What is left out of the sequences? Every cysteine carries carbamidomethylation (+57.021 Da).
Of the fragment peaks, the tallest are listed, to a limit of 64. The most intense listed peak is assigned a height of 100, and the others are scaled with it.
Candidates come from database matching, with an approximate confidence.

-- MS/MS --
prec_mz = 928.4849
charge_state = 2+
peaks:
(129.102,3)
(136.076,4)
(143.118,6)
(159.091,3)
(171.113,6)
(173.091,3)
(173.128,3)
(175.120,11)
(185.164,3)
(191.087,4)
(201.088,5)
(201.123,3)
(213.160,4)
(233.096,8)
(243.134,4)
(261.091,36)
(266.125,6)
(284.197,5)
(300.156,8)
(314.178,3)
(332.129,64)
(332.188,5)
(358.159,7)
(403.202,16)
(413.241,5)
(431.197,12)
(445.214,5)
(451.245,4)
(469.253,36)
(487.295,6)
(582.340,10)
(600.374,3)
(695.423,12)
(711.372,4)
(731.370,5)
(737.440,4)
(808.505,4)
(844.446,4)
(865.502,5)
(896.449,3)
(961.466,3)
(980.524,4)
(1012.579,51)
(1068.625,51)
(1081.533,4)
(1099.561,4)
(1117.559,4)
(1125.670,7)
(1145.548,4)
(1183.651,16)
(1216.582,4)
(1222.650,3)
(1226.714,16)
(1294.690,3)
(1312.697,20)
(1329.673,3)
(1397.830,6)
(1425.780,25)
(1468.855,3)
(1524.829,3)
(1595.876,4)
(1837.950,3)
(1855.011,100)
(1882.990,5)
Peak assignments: 332.129 [b3]; 1068.625 [y9]; 261.091 [b2]; 469.253 [y4]; 1425.780 [y12]; 1312.697 [y11]; 1183.651 [y10]; 403.202 [a4]; 431.197 [b4]; 695.423 [y6]; 582.340 [y5]; 300.156 [int(EAV)]; 233.096 [a2]; 358.159 [int(LED)]; 143.118 [int(AV-CO)]; 171.113 [int(AV)]; 266.125 [int(HQ)]; 487.295 [int(PYIL)]; 201.088 [int(EA)]; 413.241 [int(EAVL)]; 284.197 [int(AVL)]; 808.505 [y7]; 213.160 [int(VL)]; 136.076 [imm Y]; 737.440 [int(PYILIH)]; 1595.876 [y14]; 243.134 [int(LE)]; 451.245 [y4-H2O]; 1294.690 [y11-H2O]; 173.091 [int(EA-CO)]; 129.102 [y1-H2O]; 600.374 [int(PYILI)]; 185.164 [int(VL-CO)]
Suggested sequence: MEAVLEDPYILIHQGK
How sure: 0.99
Modified residues: none
Chemical formula: C84H134N20O25S
Monoisotopic mass: 1854.9550 Da
Precursor mass error: +0.1 ppm
Share of listed intensity explained: 59%
Source protein: Chaperonin GroEL (groL2, A0ABY3Z609)
Location: 209-224
Residues the ladder does not order: M1-E2, P8-Y9, H13-K16

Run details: The sample was sourced from Streptomyces rimosus subsp. rimosus. Recorded for this sample: material: cells. Enzyme: trypsin. Instrument | Q Exactive HF. The software merged each recognised isotope cluster into one peak at charge 1.